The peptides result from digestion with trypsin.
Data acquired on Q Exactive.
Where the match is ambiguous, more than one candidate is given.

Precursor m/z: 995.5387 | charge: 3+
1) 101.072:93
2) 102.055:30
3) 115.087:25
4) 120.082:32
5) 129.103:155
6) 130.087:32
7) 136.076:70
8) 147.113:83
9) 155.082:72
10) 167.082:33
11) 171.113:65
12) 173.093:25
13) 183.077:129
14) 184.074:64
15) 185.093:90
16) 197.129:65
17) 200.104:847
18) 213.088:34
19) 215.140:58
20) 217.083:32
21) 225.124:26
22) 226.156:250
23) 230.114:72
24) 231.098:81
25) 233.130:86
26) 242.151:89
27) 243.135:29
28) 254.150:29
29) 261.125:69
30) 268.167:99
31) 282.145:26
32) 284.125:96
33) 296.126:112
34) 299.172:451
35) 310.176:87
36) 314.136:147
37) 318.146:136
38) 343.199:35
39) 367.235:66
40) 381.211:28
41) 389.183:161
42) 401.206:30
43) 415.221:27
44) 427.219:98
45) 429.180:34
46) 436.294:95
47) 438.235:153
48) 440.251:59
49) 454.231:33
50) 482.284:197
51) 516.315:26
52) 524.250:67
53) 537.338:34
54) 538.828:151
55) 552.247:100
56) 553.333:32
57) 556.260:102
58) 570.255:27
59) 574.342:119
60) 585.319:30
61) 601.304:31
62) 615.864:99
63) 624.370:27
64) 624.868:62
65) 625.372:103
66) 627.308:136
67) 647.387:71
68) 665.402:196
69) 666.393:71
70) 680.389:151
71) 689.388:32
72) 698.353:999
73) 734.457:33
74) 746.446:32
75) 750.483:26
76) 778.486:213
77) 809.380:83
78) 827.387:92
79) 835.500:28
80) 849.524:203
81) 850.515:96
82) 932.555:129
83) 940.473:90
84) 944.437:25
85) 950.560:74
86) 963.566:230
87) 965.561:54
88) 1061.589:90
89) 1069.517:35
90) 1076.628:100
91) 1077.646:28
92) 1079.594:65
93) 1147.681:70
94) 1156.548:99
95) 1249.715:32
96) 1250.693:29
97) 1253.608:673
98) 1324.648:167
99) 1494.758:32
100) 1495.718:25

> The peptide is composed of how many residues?
28 residues in total.

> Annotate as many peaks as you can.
{"101.072": "imm. Q", "102.055": "imm. E", "129.103": "y1-H2O", "130.087": "y1-NH3", "136.076": "imm. Y", "147.113": "y1", "155.082": "internal-AT-H2O", "167.082": "internal-PS-H2O", "171.113": "internal-IG", "173.093": "internal-AT", "183.077": "b2-NH3", "185.093": "internal-PS", "197.129": "internal-VP", "200.104": "b2", "213.088": "internal-TE-H2O", "215.140": "internal-IT", "217.083": "internal-SE", "225.124": "internal-EI-H2O", "226.156": "internal-PK", "230.114": "internal-TQ", "231.098": "internal-TE", "233.130": "internal-PY-CO", "242.151": "internal-QI", "243.135": "internal-EI", "254.150": "b5-NH3^2+", "261.125": "internal-PY", "282.145": "b3-NH3", "296.126": "internal-PSE-H2O", "299.172": "b3", "310.176": "y2", "314.136": "internal-PSE", "318.146": "internal-PYG", "343.199": "internal-ITQ", "381.211": "y3", "389.183": "internal-PYGA", "401.206": "internal-TEIG", "415.221": "internal-IATE", "427.219": "internal-PSEL", "436.294": "internal-PKPI", "438.235": "y4", "440.251": "internal-PITQ", "482.284": "b9^2+", "537.338": "internal-PKPIT", "538.828": "b10^2+", "552.247": "internal-PYGAY", "553.333": "internal-PITQI", "556.260": "internal-PSELE", "570.255": "y10-NH3^2+", "574.342": "b11^2+", "601.304": "y5", "615.864": "b12-H2O^2+", "624.370": "internal-PITQIA", "624.868": "b12^2+", "627.308": "y11^2+", "665.402": "internal-PKPITQ", "680.389": "b13-H2O^2+", "689.388": "b13^2+", "698.353": "y6", "734.457": "b7", "809.380": "y7-H2O", "827.387": "y7", "835.500": "b8", "940.473": "y8", "963.566": "b9", "1069.517": "y9", "1076.628": "b10", "1079.594": "b21^2+", "1147.681": "b11", "1156.548": "y10", "1253.608": "y11", "1324.648": "y12", "1494.758": "y14"}

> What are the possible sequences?
AQVPKPITQIATEIGLAPSELEPYGAYK
Estimated probability: 99%